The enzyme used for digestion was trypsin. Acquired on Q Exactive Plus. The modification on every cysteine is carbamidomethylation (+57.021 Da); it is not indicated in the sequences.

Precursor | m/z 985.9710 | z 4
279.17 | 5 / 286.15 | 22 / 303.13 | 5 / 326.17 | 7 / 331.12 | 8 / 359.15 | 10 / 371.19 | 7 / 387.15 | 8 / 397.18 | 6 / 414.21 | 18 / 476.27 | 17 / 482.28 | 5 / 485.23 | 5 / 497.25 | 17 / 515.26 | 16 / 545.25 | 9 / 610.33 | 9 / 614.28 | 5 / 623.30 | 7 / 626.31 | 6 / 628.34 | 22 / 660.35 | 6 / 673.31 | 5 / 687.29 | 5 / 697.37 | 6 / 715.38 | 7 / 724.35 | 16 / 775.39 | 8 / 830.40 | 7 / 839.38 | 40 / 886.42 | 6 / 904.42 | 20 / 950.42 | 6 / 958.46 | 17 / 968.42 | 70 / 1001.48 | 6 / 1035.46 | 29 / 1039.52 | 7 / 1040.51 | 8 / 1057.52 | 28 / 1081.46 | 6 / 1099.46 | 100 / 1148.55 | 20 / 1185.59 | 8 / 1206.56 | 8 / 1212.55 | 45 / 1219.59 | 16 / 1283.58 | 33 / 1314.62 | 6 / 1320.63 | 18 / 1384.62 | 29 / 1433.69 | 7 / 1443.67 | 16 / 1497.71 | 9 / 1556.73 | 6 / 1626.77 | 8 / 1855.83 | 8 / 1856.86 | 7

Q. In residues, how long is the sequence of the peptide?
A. The peptide is 34 residues long.

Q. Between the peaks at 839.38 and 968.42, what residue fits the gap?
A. The gap equals 129.04 and corresponds to glutamate (E), which has a residue mass of 129.04.

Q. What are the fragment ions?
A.
476.27 y4
623.30 y5
724.35 y6
839.38 y7
968.42 y8
1099.46 y9
1212.55 y10
1283.58 y11
1384.62 y12
1497.71 y13
1626.77 y14
1855.83 y16
286.15 b2
414.21 b3
515.26 b4
628.34 b5
715.38 b6
830.40 b7
958.46 b8
1057.52 b9
1185.59 b10
1314.62 b11
1443.67 b12
775.39 y7-CH4SO
904.42 y8-CH4SO
950.42 y8-H2O
1035.46 y9-CH4SO
1081.46 y9-H2O
1148.55 y10-CH4SO
1219.59 y11-CH4SO
1320.63 y12-CH4SO
397.18 b3-NH3
497.25 b4-H2O
610.33 b5-H2O
697.37 b6-H2O
1039.52 b9-H2O
1040.51 b9-NH3
303.13 int. QSS
331.12 int. SDQ
359.15 int. TQE
371.19 int. ELQ
387.15 int. QEE
485.23 int. QVQE

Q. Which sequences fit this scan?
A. WVQTLSDQVQEELQSSQVTQELTALMEDTM[Oxidation]TEVK (very strong)

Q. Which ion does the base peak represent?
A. It is y9 at m/z 1099.46: the last 9 residues (MEDTMTEVK), charge 1+.